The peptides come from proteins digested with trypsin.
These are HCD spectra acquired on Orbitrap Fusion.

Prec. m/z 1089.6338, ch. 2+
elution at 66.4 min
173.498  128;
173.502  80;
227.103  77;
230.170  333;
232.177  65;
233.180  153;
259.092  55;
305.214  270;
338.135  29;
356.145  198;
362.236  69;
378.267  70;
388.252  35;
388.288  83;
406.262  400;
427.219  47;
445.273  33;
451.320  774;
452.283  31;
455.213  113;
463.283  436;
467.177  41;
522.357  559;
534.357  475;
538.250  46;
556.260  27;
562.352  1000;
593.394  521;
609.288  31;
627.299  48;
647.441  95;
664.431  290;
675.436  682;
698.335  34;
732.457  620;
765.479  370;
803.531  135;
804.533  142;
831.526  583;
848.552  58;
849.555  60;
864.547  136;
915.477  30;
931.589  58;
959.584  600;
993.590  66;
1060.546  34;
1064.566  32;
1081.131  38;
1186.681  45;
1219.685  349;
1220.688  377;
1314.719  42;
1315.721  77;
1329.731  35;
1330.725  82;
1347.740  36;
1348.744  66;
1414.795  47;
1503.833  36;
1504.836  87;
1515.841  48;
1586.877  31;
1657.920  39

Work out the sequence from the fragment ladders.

The 2+ precursor ion, m/z 1089.6338, has neutral mass 2177.253 Da.

Series: y; read from: C-terminus; start: water plus a proton (19.018):
y1 451.320: +432.302 = K(+304.21)
y2 522.357: +71.037 = A
y3 593.394: +71.037 = A
y4 664.431: +71.037 = A
y5 765.479: +101.048 = T
y6 864.547: +99.068 = V
y7 993.590: +129.043 = E
y9 1219.685: +226.095 = possibly E + P
y10 1347.740: +128.055 = Q
y ion 1503.833: +156.093 = possibly R, or G + V
Remainder from the last y ion to MH+: 674.43 = an open gap

Beginning at a proton (1.007), read the b ions from the N-terminus:
b1 406.262: +405.255 = T with the terminal +304.21
b2 463.283: +57.021 = G
b3 562.352: +99.069 = V
b4 675.436: +113.084 = L/I
b5 732.457: +57.021 = G
b6 831.526: +99.069 = V
b7 959.584: +128.058 = Q
b ion 1314.719: +355.135 = an open gap

So far the sequence reads (tmtpro)-TGVLGVQ(226.095 Da)EVTAAAK(tmtpro), with masses in place of the unread parts. Leu and Ile weigh the same, so both are written L.

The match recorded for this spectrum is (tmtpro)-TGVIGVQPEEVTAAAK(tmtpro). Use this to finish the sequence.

- PE: calculated 226.095, observed 226.095
Peptide mass: 2177.255 Da (calculated).

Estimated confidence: 0.99
Fragment ions:
ion	m/z
b3	562.352
y1	451.320
b4	675.436
b5	732.457
b7	959.584
b6	831.526
y2	522.357
y3	593.394
a3	534.357
b2	463.283
b1	406.262
y9 iso1	1220.688
y5	765.479
y9	1219.685
y4	664.431
cleaved tag	305.214
internal-PEE	356.145
y6	864.547
a6	803.531
internal-PEEV	455.213
a4	647.441
y10-NH3	1330.725
internal-PE	227.103
a1	378.267
y7	993.590
a7	931.589
internal-EE	259.092
internal-PEEVTA	627.299
b10	1314.719
prec-NH3++	1081.131
y12	1503.833
y10	1347.740
y10-H2O	1329.731
b2-H2O	445.273
internal-PEE-H2O	338.135
internal-PEEVT	556.260